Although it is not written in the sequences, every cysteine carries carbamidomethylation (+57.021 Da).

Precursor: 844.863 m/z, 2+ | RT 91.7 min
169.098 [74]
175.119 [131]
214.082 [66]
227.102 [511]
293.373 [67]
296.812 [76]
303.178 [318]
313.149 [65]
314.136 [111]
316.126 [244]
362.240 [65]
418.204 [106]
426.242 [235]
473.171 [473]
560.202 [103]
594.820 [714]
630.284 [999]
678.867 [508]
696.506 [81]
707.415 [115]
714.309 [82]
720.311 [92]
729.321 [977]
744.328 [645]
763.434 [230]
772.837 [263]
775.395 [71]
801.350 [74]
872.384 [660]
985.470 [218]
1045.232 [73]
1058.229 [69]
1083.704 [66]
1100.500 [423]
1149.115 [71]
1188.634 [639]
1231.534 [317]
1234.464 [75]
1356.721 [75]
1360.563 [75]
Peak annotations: y(1) = 175.12 | b(2)-H2O = 214.08 | int. PE = 227.10 | y(3) = 303.18 | int. SPE = 314.14 | y(4) = 418.20 | int. PEMD = 473.17 | y(6) = 630.28 | int. PEMDIQ = 714.31 | y(13)-H2O 2+ = 720.31 | y(13) 2+ = 729.32 | y(7) = 744.33 | y(14) 2+ = 772.84 | y(8) = 872.38 | y(9) = 985.47 | y(10) = 1100.50 | y(11) = 1231.53
First choice: [Carbamyl]-TSPEMDIQNPDDGAR
Estimated confidence: near certain, 99%
Chemical formula: C66H105N21O29S
Calculated monoisotopic mass: 1687.7108 Da
Intensity explained: 62%
Bond coverage: 11 of 14
Taxon: Homo sapiens
Neutral mass: 1687.711 Da
Order taken from the database: P3-E4, P10-D11, G13-A14

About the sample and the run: The origin of the sample is Homo sapiens. Recorded for this sample: material: cells; strain: 143B.TK- and its rho0 derivative (mixed); method: SILAC labelling, Q Exactive; silac mix: rho0 cells versus parental 143B.TK- cells. The peptides come from proteins digested with trypsin. Dissociation method: HCD.